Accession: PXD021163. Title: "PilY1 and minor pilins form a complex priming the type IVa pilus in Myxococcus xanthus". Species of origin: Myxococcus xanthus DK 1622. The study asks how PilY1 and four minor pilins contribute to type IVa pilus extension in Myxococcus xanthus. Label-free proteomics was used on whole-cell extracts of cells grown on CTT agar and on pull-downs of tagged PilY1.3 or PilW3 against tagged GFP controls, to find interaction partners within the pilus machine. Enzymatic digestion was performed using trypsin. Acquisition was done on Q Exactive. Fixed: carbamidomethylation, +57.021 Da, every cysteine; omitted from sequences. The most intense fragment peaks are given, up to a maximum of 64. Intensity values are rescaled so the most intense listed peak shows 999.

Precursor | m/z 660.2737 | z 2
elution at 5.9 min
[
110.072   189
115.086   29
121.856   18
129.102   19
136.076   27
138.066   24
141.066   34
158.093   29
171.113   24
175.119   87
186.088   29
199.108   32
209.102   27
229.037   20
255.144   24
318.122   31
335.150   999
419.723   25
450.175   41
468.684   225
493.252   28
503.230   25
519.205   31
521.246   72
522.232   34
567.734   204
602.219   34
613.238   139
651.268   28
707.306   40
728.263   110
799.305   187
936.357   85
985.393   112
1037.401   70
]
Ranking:
1. GGAPTHADYDCR 0.99
Mods: only the fixed ones; Elemental formula: C53H78N18O20S; Precursor error: -2.4 ppm; Explained intensity: 93%; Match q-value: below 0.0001; Protein match: Matrix-associated zinc metalloprotease FibA (fibA, Q1CZD2); Position in protein: 687-698; Measured neutral mass: 1318.533 Da; Stretches of unproven order: G1-A3
Fragment matches: 335.150 y2 | 468.684 y7++ | 567.734 y9++ | 110.072 immonium H | 799.305 y6 | 613.238 y4 | 985.393 b10 | 728.263 y5 | 175.119 y1 | 936.357 y7 | 521.246 b6 | 1037.401 y8 | 450.175 y3 | 707.306 b8 | 522.232 internal PTHAD | 199.108 internal PT | 519.205 y8++ | 318.122 y2-NH3 | 186.088 b3 | 158.093 a3 | 651.268 precursor-H2O++ | 493.252 a6 | 209.102 internal HA | 136.076 immonium Y | 503.230 b6-H2O | 171.113 internal PT-CO